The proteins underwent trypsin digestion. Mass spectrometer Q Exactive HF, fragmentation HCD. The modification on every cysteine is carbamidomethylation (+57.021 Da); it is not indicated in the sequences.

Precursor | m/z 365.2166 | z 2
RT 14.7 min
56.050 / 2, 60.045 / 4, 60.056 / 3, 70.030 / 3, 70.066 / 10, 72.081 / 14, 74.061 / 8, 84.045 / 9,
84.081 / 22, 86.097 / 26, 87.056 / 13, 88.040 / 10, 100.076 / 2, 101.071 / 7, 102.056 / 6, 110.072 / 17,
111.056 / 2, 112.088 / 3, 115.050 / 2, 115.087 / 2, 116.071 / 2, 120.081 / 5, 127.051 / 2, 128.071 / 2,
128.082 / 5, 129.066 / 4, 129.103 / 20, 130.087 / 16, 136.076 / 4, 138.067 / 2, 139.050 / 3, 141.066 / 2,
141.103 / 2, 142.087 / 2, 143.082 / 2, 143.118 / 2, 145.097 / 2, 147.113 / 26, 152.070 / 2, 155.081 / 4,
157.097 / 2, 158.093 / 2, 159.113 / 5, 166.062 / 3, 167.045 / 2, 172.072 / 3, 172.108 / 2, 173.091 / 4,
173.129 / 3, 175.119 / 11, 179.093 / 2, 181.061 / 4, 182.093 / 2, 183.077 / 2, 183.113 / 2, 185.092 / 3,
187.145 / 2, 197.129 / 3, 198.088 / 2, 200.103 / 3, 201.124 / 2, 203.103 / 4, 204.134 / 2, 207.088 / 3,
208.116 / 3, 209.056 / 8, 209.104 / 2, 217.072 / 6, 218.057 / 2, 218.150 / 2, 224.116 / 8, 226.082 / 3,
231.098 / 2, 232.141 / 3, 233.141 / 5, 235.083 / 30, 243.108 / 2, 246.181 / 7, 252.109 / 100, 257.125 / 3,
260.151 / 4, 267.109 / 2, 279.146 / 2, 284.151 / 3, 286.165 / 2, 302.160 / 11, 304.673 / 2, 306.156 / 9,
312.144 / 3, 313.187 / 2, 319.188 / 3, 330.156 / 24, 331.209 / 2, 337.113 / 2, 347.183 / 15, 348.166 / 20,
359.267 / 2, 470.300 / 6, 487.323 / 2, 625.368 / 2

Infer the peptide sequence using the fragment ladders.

The neutral mass of the precursor (m/z 365.2166, 2+) is 728.419 Da.

y ions read from the C-terminal end; the starting point is water plus a proton (19.018):
y1 147.113: +128.095 = K
y2 246.181: +99.068 = V
y3 359.267: +113.086 = L/I
y4 487.323: +128.056 = Q
Remaining mass between the last y ion and MH+: 242.10 = a gap that may be N + Q (this step gives no order)

b series read N-terminus first; origin at a proton (1.007):
b2 172.072: +171.065 = a gap that may be G + N (this step gives no order)
b3 243.108: +71.036 = A

From these steps alone: <gap 171.065>AQLVK. Each L may be isoleucine.

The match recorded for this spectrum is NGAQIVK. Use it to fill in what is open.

NG weighs 171.064, for the gap of 171.065.
Its calculated mass is 728.418 Da, and the precursor gives 728.419.

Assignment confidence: firm, 98%
Interpreted peaks: 72.081 Imm-V, 84.045 Imm-Q-NH3, 84.081 Imm-K-NH3, 86.097 Imm-L/I, 87.056 a1, 101.071 Imm-Q, 129.103 y1-H2O, 130.087 y1-NH3, 147.113 y1, 172.072 b2, 226.082 b3-NH3, 243.108 b3, 246.181 y2, 359.267 y3, 470.300 y4-NH3, 487.323 y4